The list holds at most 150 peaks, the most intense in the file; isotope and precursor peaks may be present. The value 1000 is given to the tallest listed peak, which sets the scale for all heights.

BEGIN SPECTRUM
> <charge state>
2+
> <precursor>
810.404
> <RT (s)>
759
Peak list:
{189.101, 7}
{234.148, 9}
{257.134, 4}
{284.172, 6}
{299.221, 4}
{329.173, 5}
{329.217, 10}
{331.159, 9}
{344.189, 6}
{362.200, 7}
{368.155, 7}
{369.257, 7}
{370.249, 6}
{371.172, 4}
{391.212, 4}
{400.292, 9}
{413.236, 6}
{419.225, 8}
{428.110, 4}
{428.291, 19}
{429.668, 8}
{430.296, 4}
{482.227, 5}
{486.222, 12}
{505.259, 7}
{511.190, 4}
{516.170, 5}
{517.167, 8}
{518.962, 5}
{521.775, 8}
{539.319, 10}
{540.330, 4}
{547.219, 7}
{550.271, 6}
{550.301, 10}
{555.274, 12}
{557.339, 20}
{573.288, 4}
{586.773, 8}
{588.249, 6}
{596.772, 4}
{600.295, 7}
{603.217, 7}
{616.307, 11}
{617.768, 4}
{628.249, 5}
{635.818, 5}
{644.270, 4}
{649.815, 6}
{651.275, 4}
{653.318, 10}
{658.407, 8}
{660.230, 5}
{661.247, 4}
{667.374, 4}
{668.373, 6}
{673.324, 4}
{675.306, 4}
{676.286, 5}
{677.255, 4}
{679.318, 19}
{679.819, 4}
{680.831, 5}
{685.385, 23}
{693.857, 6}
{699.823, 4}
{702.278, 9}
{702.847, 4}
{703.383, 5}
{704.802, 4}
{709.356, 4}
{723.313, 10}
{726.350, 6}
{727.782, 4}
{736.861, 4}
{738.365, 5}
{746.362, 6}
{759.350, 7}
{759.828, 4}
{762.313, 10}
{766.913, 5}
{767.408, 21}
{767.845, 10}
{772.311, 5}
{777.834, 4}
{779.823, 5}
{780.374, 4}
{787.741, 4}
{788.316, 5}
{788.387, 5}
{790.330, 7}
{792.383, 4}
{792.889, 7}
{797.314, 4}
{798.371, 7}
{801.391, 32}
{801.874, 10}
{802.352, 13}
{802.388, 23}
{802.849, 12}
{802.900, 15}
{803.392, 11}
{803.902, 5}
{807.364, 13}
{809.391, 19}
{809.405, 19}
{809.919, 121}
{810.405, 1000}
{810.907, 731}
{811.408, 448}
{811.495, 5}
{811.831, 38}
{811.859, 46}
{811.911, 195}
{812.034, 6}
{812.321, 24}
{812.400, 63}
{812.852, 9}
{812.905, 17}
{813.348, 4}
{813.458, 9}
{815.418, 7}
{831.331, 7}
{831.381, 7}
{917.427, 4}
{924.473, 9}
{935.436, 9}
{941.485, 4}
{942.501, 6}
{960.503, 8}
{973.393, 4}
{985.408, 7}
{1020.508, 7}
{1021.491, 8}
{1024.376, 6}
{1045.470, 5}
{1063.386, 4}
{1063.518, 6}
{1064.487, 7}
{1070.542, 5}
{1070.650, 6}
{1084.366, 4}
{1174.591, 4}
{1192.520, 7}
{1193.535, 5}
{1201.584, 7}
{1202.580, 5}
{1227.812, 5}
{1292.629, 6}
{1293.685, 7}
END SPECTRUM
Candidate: SKLVEQQQEMGTNK (very strong)
Chemical formula: C66H114N20O25S; Calculated monoisotopic mass: 1618.7985 Da; Intensity explained: 66%; Bond coverage: 10 of 13; Precursor neutral mass: 1618.793 Da; Stretches of unproven order: S1-K2, T12-K14
Marked peaks: y3+ 362.200, y4+ 419.225, y5+ 550.271, y6+ 679.318, y7+ 807.364, y8+ 935.436, y10+ 1192.520, y10++ 596.772, y12++ 702.847, b3+ 329.217, b4+ 428.291, b5+ 557.339, b6+ 685.385, b7+ 813.458, b9+ 1070.542, b10+ 1201.584, y3-H2O+ 344.189, y7-NH3+ 790.330, y8-H2O+ 917.427, y9-H2O+ 1045.470, y10-NH3++ 588.249, b5-H2O+ 539.319, b6-H2O+ 667.374, b6-NH3+ 668.373, b8-NH3+ 924.473, a4+ 400.292, prec-H2O++ 801.391, prec++ 810.405, prec++ 13C 810.907, prec++ 13C2 811.408, b10+ 13C 1202.580

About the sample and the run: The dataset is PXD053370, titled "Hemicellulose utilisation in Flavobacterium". Organism(s): Flavobacterium sp. F52. Recorded for this sample: strain: DSM2064 (UW101); material: whole cells; medium: minimal A medium with xyloglucan. Proteolysis was carried out with trypsin. Mass spectrometer used: Orbitrap Fusion.